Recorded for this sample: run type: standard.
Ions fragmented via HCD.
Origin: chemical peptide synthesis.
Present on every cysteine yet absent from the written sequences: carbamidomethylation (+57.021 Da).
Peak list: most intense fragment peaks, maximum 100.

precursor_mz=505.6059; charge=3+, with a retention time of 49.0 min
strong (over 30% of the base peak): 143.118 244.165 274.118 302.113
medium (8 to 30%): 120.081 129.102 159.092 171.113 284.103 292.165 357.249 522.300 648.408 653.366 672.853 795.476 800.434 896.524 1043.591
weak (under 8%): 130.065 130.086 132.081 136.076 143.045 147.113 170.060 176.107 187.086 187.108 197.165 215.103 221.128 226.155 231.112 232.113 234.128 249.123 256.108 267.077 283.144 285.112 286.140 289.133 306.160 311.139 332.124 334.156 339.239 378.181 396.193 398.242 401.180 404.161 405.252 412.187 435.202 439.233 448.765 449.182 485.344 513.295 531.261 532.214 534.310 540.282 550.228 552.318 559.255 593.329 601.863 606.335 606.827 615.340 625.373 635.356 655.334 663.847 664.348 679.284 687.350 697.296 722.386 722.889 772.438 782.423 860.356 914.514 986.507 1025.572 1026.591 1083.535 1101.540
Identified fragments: F immonium (120.081), y1-18 (129.102), y1-17 (130.086), Y immonium (136.076), a2 (143.118), y1 (147.113), W immonium (159.092), b2 (171.113), VD-28 internal (187.108), VD internal (215.103), FT-28 internal (221.128), y2-18 (226.155), FT-18 internal (231.112), y2 (244.165), FT internal (249.123), DW-28 internal (274.118), FY-28 internal (283.144), b3 (286.140), YK internal (292.165), DW internal (302.113), WF-28 internal (306.160), FY internal (311.139), WF internal (334.156), y3-18 (339.239), y3 (357.249), FTF-18 internal (378.181), FTF internal (396.193), y6^2 (398.242), VDW internal (401.180), YKL internal (405.252), TFY internal (412.187), WFT internal (435.202), FYK internal (439.233), y7^2 (448.765), DWF internal (449.182), y4 (485.344), y8-18^2 (513.295), y8^2 (522.300), TFYK internal (540.282), DWFT internal (550.228), FYKL internal (552.318), FTFY internal (559.255), y9-18^2 (606.335), y9-17^2 (606.827), y9^2 (615.340), y5 (648.408), y10-18^2 (663.847), y10-18^2+i (664.348), y10^2 (672.853), y11^2 (722.386), y11^2+i (722.889), y6 (795.476), y7 (896.524), y8-18 (1025.572), y8 (1043.591)
Likeliest peptide: AVDWFTFYKLPK (confidence 99%)
Chemical formula: C77H107N15O17
Mass error: -0.7 ppm
Bonds covered: 11 of 11
Neutral mass: 1513.796 Da
Order not fixed by the main ion series: none